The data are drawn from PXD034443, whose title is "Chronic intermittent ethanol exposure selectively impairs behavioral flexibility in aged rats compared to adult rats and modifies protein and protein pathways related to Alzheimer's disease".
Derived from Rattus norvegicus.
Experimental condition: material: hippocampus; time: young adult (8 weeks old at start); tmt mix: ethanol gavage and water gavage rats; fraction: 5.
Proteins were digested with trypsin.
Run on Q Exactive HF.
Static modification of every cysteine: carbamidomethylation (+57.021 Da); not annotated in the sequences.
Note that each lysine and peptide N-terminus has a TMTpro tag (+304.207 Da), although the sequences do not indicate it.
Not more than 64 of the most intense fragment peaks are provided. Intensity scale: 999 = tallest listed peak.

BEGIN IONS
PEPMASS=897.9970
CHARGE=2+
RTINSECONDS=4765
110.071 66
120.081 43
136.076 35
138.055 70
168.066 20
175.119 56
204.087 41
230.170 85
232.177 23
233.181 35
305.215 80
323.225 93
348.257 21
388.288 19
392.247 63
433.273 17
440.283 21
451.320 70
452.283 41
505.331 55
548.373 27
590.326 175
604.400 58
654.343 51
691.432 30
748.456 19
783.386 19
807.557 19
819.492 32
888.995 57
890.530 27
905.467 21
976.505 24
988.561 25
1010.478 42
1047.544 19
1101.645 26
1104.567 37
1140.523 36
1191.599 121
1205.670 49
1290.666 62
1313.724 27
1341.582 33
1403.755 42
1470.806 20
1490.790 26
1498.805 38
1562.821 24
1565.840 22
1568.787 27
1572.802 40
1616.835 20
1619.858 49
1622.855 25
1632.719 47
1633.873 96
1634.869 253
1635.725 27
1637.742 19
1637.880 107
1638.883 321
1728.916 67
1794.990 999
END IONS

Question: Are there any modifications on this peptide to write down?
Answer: No modifications to list.

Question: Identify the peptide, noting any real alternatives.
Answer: SLVSGAASLDASSLGR (high, 99%)

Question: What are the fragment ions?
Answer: {"y1": 175.119, "whole tag": 305.215, "b1": 392.247, "b2": 505.331, "y6": 590.326, "b3": 604.400, "b4": 691.432, "b5": 748.456, "b6": 819.492, "parent-H2O++": 888.995, "b7": 890.530, "y9": 905.467, "y10": 976.505, "y11": 1047.544, "y12": 1104.567, "y13": 1191.599, "b10": 1205.670, "y14": 1290.666, "y15": 1403.755, "parent": 1794.990}

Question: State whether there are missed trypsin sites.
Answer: No missed cleavages.